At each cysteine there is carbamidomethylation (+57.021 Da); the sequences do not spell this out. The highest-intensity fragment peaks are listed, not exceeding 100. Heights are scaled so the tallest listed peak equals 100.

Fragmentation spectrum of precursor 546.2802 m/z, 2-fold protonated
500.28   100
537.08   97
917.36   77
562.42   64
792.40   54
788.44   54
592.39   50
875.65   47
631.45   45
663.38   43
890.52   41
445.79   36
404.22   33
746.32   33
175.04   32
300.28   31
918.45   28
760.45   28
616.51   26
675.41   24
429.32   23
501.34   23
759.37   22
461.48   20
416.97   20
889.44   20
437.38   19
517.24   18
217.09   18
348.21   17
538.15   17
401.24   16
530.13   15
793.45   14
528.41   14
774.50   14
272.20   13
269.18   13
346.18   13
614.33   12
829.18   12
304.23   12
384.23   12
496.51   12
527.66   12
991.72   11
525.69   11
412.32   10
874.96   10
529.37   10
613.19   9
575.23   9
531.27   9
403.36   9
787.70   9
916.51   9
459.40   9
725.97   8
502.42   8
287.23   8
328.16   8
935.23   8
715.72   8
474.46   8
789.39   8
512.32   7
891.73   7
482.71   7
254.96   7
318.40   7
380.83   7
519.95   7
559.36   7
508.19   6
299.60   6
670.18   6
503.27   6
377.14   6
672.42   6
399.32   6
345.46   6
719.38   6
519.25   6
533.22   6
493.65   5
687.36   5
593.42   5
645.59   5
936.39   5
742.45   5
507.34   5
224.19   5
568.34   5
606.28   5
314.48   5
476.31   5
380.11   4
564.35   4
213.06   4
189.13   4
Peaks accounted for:
y3 +NSK 348.21
y4 +I 461.48
y5 +T 562.42
y6 +I 675.41
y7 +A 746.32
y8 +E 875.65
b2 +SE 217.09
b3 +E 346.18
b6 +AIT 631.45
b3-H2O 328.16
b4-H2O 399.32
b5-H2O 512.32
a2 189.13
precursor-H2O^2 537.08
Shortlist: {"SEEAITINSK": "99%"}
PTMs: none; Chemical formula: C45H78N12O19; Share of listed intensity explained: 23%; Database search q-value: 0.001

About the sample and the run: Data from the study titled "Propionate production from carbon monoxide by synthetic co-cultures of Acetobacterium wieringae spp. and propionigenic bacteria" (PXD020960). The study's record names Acetobacterium wieringae and Anaerotignum neopropionicum DSM 3847. The sample: strain: Acetobacterium wieringae strain JM + Anaerotignum neopropionicum DSM 3847; material: cell pellet; treatment: carbon monoxide with 20 mM acetate; medium: basal medium with 1 mM formate, 0.1 g/L yeast extract, 20 mM acetate, CO/N2/CO2 (50:30:20) headspace; time: day 15; extract: SDS lysate, in-gel trypsin digest; fraction: gel slice 2. The peptides result from digestion with trypsin. The instrument in this experiment was LTQ Orbitrap; ions were fragmented by CID. MS2 resolution: low (0.5 m/z tolerance).